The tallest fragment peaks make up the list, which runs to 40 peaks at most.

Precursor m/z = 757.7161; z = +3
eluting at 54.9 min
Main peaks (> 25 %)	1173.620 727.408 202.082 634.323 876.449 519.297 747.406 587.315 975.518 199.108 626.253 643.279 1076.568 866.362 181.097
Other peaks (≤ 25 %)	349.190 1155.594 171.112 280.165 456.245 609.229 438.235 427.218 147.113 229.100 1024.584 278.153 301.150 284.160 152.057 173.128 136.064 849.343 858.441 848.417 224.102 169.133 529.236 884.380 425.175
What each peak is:
1173.620,y11
202.082,b2
634.323,y6
876.449,y8
519.297,y5
747.406,y7
587.315,y11²⁺
975.518,y9
199.108,internal TP
626.253,b6-NH3
643.279,b6
1076.568,y10
181.097,internal TP-H2O
349.190,y3
171.112,internal GL
456.245,internal PGSIT
427.218,internal PTVE
147.113,y1
278.153,y2
301.150,b3
858.441,y8-H2O
529.236,b5
884.380,b9
Potential peptides:
- SNVNNNPGSITPTVELN(+0.98)GLAMK (near certain)
Bonds covered: 15 of 21 | Protein match: Double-stranded RNA-binding protein Staufen homolog 2 (STAU2, Q9NUL3) | Residues: 85-106 | Organism: Homo sapiens | Precursor neutral mass: 2270.126 Da | Residues the ladder does not order: S1-N2, P7-S9, I10-T11, G18-L19

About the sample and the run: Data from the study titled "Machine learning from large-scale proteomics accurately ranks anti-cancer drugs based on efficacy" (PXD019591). The sample is from Homo sapiens. Sample details: material: cancer cell line. Peptides were generated by digestion with trypsin. Instrument: Q Exactive Plus.